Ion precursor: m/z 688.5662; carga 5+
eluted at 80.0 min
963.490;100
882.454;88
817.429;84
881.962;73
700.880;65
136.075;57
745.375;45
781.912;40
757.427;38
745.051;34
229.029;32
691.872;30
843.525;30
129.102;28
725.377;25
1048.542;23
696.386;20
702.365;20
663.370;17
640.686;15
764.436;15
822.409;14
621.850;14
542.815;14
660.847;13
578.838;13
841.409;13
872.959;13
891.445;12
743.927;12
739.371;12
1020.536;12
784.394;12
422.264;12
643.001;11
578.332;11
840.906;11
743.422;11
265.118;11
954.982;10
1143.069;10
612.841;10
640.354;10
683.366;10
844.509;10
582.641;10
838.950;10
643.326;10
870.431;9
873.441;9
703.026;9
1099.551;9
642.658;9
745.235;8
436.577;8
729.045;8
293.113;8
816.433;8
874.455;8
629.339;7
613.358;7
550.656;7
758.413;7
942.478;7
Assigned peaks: y6 at 764.436; y11(2+) at 660.847; y12(2+) at 725.377; y13(2+) at 781.912; y14(2+) at 817.429; y15(2+) at 881.962; y16(2+) at 963.490; y16(3+) at 642.658; y18(2+) at 1048.542; b8 at 843.525; b8(2+) at 422.264; b11(2+) at 542.815; b12(2+) at 578.332; b13(2+) at 621.850; b15(2+) at 700.880; b16(2+) at 757.427; b17(2+) at 838.950; y15-18(2+) at 872.959; y15-17(2+) at 873.441; y16-17(2+) at 954.982; b13-18(2+) at 612.841; b14-18(2+) at 663.370; b15-18(2+) at 691.872; int(YE-28) at 265.118; int(YE) at 293.113; immonium Y at 136.075; b12(2+) 13C at 578.838
Suggested sequence: KGLFRAAVPSGASTGIYEALELRDGDKQRYLG
Posterior probability: 90%
Mods: none
Elemental formula: C152H244N44O47
Precursor mass error: -3.2 ppm
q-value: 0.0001
Source protein: Gamma-enolase (ENO2, P09104)
Taxon: Homo sapiens
Observed mass: 3437.795 Da

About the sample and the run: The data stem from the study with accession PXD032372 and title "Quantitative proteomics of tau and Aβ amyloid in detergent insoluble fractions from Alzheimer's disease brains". Origin (species): Homo sapiens. Conditions of this sample: material: frontal cortex; clinical group: Alzheimer's disease. The enzyme used for digestion was Lys-N. Mass spectrometer: Orbitrap Eclipse. Fragmentation method: HCD.